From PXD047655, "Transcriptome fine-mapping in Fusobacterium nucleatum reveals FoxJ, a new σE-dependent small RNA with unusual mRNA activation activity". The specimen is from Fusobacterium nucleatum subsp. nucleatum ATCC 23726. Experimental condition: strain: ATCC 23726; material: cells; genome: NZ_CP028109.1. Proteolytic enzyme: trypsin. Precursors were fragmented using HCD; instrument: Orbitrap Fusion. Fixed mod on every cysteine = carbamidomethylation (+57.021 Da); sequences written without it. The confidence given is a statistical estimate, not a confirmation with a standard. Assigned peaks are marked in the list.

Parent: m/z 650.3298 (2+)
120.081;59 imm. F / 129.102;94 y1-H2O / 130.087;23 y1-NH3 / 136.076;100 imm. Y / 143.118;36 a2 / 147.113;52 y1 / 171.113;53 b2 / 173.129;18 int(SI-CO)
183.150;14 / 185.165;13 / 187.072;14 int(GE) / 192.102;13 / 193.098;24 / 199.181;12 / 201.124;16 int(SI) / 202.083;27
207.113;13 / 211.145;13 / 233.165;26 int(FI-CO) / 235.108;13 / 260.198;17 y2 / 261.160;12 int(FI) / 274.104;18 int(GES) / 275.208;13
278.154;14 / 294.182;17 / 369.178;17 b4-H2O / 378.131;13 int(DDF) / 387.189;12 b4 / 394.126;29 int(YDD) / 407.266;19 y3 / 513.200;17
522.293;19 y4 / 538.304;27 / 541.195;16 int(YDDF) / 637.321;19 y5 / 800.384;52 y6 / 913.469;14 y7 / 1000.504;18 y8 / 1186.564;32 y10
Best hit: IGESIYDDFIK - very strong, 99%
Elemental formula: C60H90N12O20; Share of listed intensity explained: 78%; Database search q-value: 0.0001; Observed mass: 1298.645 Da